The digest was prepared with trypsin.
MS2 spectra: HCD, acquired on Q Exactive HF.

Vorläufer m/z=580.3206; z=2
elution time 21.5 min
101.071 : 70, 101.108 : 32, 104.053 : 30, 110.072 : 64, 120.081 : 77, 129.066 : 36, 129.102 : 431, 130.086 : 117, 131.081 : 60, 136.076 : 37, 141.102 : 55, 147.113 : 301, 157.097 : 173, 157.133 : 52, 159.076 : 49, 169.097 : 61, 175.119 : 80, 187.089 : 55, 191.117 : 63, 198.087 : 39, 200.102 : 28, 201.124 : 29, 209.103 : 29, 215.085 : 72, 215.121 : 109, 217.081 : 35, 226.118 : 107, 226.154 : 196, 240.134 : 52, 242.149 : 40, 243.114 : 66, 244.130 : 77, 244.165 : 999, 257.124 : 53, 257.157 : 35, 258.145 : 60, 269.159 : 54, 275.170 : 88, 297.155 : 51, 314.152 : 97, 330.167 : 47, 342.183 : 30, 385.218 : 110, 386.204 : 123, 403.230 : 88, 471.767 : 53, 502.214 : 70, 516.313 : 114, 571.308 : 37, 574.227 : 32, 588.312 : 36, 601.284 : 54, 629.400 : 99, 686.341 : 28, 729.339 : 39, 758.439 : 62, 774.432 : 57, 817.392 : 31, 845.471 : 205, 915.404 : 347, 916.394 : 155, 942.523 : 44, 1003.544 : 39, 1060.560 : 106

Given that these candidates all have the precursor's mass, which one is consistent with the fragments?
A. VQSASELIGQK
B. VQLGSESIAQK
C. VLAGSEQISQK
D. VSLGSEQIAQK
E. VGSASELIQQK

E fits best.

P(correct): 0.99
Annotation:
- Imm-Q, 101.071
- Imm-K, 101.108
- a2, 129.102
- y1-NH3, 130.086
- y1, 147.113
- b2, 157.097
- b3-H2O, 226.118
- b3, 244.130
- y2-NH3, 258.145
- y2, 275.170
- b4-H2O, 297.155
- internal SEL, 330.167
- y3-H2O, 385.218
- y3-NH3, 386.204
- y3, 403.230
- y4, 516.313
- parent-H2O++, 571.308
- y5, 629.400
- y6, 758.439
- y7, 845.471
- y9, 1003.544
- y10, 1060.560